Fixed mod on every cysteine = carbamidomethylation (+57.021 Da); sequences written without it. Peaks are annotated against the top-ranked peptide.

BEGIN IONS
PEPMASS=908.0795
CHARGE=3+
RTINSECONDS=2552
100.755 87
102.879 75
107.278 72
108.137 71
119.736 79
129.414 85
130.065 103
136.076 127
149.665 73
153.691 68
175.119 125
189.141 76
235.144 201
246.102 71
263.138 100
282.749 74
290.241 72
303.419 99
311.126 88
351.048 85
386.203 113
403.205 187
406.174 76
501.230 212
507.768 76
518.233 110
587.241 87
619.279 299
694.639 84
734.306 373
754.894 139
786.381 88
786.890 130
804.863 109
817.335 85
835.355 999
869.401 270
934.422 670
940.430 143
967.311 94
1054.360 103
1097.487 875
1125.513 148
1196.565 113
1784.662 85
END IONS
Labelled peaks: y1 at 175.119, y3 at 403.205, y4 at 518.233, y5 at 619.279, y6 at 734.306, y7 at 835.355, y8 at 934.422, y9 at 1097.487, y10 at 1196.565, b4 at 386.203, b5 at 501.230, b9 at 869.401, b10 at 940.430, internal VY-CO at 235.144, internal VY at 263.138, Y immonium at 136.076
Best candidate: TGLNDPDGVAVDNSGNVYVTDTDNNR
Assignment confidence: 0.99
Other possibilities: none close
Mods: none; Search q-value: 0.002; Source protein: Serine/threonine-protein kinase PknD (pknD, P9WI79); Location: 549-574; Order not fixed by the main ion series: T1-N4, P6-V9, V11-N16

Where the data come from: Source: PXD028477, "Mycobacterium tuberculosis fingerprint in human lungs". The study's record names Homo sapiens and Mycobacterium tuberculosis H37Rv. Conditions of this sample: material: exhaled breath condensate; extract: total protein, trypsin digest. Digestion was done with trypsin. Instrument: Q Exactive HF-X.